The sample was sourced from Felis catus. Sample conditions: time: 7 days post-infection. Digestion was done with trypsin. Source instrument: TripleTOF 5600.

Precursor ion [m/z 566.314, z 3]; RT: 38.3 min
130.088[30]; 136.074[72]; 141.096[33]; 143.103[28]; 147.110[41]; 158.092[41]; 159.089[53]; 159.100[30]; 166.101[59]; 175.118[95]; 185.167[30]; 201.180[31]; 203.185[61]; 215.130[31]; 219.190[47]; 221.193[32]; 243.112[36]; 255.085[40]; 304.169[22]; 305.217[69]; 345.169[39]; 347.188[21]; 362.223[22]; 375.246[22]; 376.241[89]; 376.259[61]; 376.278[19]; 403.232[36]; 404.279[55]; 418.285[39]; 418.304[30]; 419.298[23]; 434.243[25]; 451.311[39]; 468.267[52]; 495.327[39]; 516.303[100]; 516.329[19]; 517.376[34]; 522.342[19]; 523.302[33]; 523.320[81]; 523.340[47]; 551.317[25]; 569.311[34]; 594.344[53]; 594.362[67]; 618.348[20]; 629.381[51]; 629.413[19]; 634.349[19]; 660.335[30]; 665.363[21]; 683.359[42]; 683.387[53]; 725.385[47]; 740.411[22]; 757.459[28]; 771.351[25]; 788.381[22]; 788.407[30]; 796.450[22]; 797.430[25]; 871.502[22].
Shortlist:
* [iTRAQ8plex]-AFAMTNQILVER | 99%
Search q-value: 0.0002 | Measured neutral mass: 1695.920 Da
Peaks accounted for: 158.092 is y1-NH3, 175.118 is y1, 403.232 is y3, 495.327 is a2, 523.320 is b2, 594.362 is b3, 757.459 is y6, 871.502 is y7